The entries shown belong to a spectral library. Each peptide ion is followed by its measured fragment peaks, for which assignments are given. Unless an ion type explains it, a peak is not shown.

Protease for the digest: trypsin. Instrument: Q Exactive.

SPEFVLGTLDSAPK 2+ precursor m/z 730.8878
120.0810   517 "imm F" / 129.1024   999 "y(1)-H2O+" / 130.0865   72 "y(1)-NH3+" / 141.1024   90 "int. AP-CO" / 147.1126   131 "y(1)+" / 157.0971   308 "a(2)+" / 159.0765   79 "int. GT" / 169.0970   113 "int. AP" /
185.0921   321 "b(2)+" / 185.1644   101 "int. VL-CO" / 197.1281   76 "int. TL-H2O" / 199.1078   131 "int. PE-CO" / 201.1233   240 "int. LD-CO" / 213.1596   79 "int. VL" / 215.1393   96 "int. TL" / 226.1549   282 "y(2)-H2O+" /
227.1021   288 "int. PE" / 229.1182   169 "int. LD" / 244.1655   767 "y(2)+" / 249.1241   109 "int. EF-CO" / 277.1178   99 "int. EF" / 296.1238   152 "b(3)-H2O+" / 298.1404   88 "int. LDS-H2O" / 314.1346   449 "b(3)+" /
315.2024   71 "y(3)+" / 316.1522   60 "int. LDS" / 374.1723   175 "int. PEF" / 387.1902   60 "int. GTLD" / 402.2348   196 "y(4)+" / 433.2077   168 "a(4)+" / 461.2026   201 "b(4)+" / 517.2623   83 "y(5)+" /
532.2769   67 "a(5)+" / 560.2697   83 "b(5)+" / 630.3455   76 "y(6)+" / 788.4150   280 "y(8)+" / 901.4981   238 "y(9)+" / 1000.5728   91 "y(10)+"
Reliability: 0.99

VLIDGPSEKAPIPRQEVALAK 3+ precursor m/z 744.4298
129.1023   591 "y(1)-H2O+" / 130.0864   231 "y(1)-NH3+" / 147.1127   282 "y(1)+" / 155.0816   63 "int. GP" / 169.0975   61 "int. AP" / 185.0927   55 "int. PS" / 185.1647   999 "a(2)+" / 199.1806   151 "int. LI-CO" /
200.1396   84 "y(2)-H2O+" / 201.1232   106 "y(2)-NH3+" / 213.1596   786 "b(2)+" / 218.1499   316 "y(2)+" / 227.1752   56 "int. LI" / 229.1181   72 "int. ID" / 240.1337   106 "int. EK-H2O" / 258.1452   77 "int. EK" /
286.1394   62 "int. IDG" / 331.2328   97 "y(3)+" / 342.2026   60 "int. LID" / 371.1576   59 "int. GPSE" / 402.2708   107 "y(4)+" / 442.2302   80 "int. PSEK" / 611.3697   85 "y(11)++" / 636.0178   61 "y(18)+++" /
636.3535   86 "y(18)+++ M+1" / 646.8885   82 "y(12)++" / 673.7086   55 "y(19)+++" / 710.9344   88 "y(13)++" / 818.9706   67 "y(15)++" / 867.5007   71 "y(16)++" / 896.0095   209 "y(17)++" / 896.5085   261 "y(17)++ M+1" /
953.5242   164 "y(18)++" / 1010.0648   95 "y(19)++" / 1011.5934   169 "y(9)+" / 1221.7301   331 "y(11)+" / 1292.7654   165 "y(12)+"
Reliability: 0.99